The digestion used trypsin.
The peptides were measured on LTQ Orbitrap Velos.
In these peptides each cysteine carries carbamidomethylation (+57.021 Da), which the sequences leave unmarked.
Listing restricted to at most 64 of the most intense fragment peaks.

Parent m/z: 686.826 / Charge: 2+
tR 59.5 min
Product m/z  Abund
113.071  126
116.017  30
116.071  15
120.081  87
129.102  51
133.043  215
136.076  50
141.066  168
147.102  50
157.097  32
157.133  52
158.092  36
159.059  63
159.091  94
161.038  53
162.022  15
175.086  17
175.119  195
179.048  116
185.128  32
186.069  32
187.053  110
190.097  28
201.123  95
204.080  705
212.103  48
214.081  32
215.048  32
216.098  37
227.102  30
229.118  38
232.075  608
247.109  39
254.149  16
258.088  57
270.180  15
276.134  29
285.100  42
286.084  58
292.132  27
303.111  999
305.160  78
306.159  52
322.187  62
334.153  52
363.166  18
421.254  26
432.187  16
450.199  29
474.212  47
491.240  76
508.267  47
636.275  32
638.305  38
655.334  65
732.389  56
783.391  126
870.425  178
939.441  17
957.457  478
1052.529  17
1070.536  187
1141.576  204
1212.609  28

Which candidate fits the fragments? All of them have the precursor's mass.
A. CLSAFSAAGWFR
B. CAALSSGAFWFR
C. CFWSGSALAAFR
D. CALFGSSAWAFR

Chosen: B (CAALSSGAFWFR). For the b and y ions, the match counts are 5 for A, 12 for B, 3 for C and 6 for D.

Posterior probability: 0.99
Peaks accounted for: b3+ at 303.111 | a2+ at 204.080 | b2+ at 232.075 | y8+ at 957.457 | a1+ at 133.043 | y10+ at 1141.576 | y1+ at 175.119 | y9+ at 1070.536 | y7+ at 870.425 | y6+ at 783.391 | int LS at 201.123 | immonium W at 159.091 | immonium F at 120.081 | y2-NH3+ at 305.160 | y3-NH3+ at 491.240 | y4+ at 655.334 | y2+ at 322.187 | int FW-CO at 306.159 | int AL-CO at 157.133 | int FW at 334.153 | y3+ at 508.267 | b3-H2O+ at 285.100 | y4-NH3+ at 638.305 | int SGA at 216.098 | y1-NH3+ at 158.092 | int AL at 185.128 | int GAF at 276.134 | y11+ at 1212.609 | int SGAF at 363.166 | y8-H2O+ at 939.441 | y9-H2O+ at 1052.529